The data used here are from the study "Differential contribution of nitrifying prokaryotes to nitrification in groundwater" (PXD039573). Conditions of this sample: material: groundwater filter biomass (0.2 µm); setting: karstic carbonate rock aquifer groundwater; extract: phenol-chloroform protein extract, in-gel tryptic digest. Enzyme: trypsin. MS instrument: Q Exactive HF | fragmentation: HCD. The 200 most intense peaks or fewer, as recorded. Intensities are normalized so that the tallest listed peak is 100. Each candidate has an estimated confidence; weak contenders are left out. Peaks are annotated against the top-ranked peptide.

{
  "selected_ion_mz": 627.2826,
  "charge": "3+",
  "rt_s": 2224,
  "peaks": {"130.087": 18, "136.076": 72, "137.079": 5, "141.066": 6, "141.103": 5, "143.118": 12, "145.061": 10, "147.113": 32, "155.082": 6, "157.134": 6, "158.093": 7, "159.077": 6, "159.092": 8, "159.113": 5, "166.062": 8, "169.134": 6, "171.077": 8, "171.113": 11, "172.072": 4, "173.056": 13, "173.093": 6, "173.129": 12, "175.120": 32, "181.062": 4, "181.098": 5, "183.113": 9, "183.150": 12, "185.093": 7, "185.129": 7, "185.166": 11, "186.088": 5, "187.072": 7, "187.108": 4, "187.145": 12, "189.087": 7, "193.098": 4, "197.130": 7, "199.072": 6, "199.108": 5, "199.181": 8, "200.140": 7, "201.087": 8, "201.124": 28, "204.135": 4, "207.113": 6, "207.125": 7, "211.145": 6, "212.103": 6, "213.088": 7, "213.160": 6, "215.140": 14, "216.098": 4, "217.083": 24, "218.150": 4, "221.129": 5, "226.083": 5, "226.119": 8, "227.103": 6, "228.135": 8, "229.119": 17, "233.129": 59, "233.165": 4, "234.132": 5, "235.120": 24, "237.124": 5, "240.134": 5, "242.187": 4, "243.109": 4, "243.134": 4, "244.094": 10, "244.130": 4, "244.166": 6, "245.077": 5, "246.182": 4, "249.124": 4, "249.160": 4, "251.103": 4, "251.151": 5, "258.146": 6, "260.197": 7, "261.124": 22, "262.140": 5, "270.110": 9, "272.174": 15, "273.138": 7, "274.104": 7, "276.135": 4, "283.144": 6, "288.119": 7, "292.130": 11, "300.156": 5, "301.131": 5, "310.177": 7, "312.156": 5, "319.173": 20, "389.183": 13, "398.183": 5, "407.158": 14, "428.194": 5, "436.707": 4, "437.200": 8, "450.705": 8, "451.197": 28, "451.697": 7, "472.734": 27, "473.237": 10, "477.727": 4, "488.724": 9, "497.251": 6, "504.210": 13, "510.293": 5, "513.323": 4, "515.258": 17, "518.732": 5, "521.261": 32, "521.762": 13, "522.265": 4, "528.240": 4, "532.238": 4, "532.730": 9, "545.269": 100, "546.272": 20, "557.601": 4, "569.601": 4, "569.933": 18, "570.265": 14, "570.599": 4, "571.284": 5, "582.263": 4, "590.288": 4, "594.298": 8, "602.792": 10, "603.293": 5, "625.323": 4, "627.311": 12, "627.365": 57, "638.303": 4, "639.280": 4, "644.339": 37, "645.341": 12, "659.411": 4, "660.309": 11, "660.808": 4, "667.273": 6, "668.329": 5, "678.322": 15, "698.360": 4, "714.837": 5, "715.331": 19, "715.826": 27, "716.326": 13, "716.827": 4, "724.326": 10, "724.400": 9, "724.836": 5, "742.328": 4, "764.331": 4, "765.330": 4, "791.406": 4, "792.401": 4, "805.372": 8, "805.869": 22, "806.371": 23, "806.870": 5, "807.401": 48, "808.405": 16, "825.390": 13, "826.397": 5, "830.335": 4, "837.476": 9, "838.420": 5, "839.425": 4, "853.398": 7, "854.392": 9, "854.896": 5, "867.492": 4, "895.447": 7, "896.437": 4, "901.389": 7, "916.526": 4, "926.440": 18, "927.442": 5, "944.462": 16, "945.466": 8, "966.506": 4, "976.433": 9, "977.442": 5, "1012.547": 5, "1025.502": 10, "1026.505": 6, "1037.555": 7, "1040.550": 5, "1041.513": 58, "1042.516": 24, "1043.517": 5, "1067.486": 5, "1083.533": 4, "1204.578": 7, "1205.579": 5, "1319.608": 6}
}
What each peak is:
  175.120 y1
  319.173 y3
  545.269 y5
  273.138 y5²⁺
  644.339 y6
  807.401 y7
  944.462 y8
  472.734 y8²⁺
  1041.513 y9
  521.261 y9²⁺
  1204.578 y10
  602.792 y10²⁺
  1319.608 y11
  660.309 y11²⁺
  805.869 y13²⁺
  854.392 y14²⁺
  569.933 y14³⁺
  173.056 b2
  270.110 b3
  158.093 y1-NH3
  216.098 y4-NH3²⁺
  528.240 y5-NH3
  715.331 y12-H2O²⁺
  715.826 y12-NH3²⁺
  145.061 a2
  159.077 internal EG-CO
  169.134 internal VP-CO
  185.093 internal DP-CO
  187.072 internal EG
  197.130 internal VP
  199.108 internal PE-CO
  207.125 internal PH-CO
  213.088 internal DP
  227.103 internal PE
  233.129 internal PY-CO
  235.120 internal PH
  244.094 internal QN(deam)
  261.124 internal PY
  274.104 internal EGS
  292.130 internal YQ
  301.131 internal HY
  389.183 internal PYQ
  398.183 internal YPH
  407.158 internal YQN(deam)
  497.251 internal PHYV
  504.210 internal DPYQ
  667.273 internal PYQN(deam)Y
  764.331 internal PYQN(deam)YP
  136.076 imm(Y)
  137.079 imm(Y) 13C
  234.132 internal PY-CO 13C
  473.237 y8²⁺ 13C
  521.762 y9²⁺ 13C
  522.265 y9²⁺ 13C2
  546.272 y5 13C
  570.265 y14³⁺ 13C
  570.599 y14³⁺ 13C2
  603.293 y10²⁺ 13C
  645.341 y6 13C
  660.808 y11²⁺ 13C
  716.326 y12-NH3²⁺ 13C
  716.827 y12-NH3²⁺ 13C2
  765.330 internal PYQN(deam)YP 13C
  806.371 y13²⁺ 13C
  806.870 y13²⁺ 13C2
  808.405 y7 13C
  854.896 y14²⁺ 13C
  945.466 y8 13C
  1042.516 y9 13C
  1043.517 y9 13C2
  1205.579 y10 13C
Top hit: GDPYQN(deam)YPHYVPEGSR
Reliability: probable, 95%
Lower-ranked matches: none found
Modified residues: deamidation on N6
Error: +4.6 ppm
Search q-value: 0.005
Neutral mass: 1878.826 Da
Residues the ladder does not order: G1-D2, Y4-Q5, P12-E13, G14-S15